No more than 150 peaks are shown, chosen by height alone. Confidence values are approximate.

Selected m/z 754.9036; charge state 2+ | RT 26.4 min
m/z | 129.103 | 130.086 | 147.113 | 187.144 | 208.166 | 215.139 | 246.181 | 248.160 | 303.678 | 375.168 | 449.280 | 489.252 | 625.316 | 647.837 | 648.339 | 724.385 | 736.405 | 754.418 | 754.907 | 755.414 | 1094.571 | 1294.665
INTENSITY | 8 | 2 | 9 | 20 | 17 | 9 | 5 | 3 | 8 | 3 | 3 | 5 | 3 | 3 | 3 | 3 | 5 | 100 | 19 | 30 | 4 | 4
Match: TLAENQKVSYEVK [99%]
Formula: C66H109N17O23
Calculated mass: 1507.7882 Da
Share of listed intensity explained: 28%
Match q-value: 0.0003
Ions assigned: 129.103 y1-H2O, 130.086 y1-NH3, 147.113 y1, 187.144 a2, 215.139 b2, 246.181 y2, 625.316 y5, 647.837 y11^2, 648.339 y11^2 13C, 724.385 y6, 1094.571 y9, 1294.665 y11

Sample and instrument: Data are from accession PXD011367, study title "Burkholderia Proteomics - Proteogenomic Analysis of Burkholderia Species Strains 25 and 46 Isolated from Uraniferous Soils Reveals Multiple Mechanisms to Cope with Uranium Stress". Origin (species): Burkholderia sp. H5.7(2011). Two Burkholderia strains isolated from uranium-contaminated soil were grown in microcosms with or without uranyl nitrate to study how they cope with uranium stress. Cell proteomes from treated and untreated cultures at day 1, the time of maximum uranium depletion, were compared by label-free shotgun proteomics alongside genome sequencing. Recorded for this sample: strain: SRS-46; genome: SAMN08567954; material: cells; treatment: untreated (no uranium); dose: 0 µM uranium; time: 1 day; medium: 4 M medium with 0.04% yeast extract. The peptides come from proteins digested with trypsin. Mass spectrometer used: Q Exactive.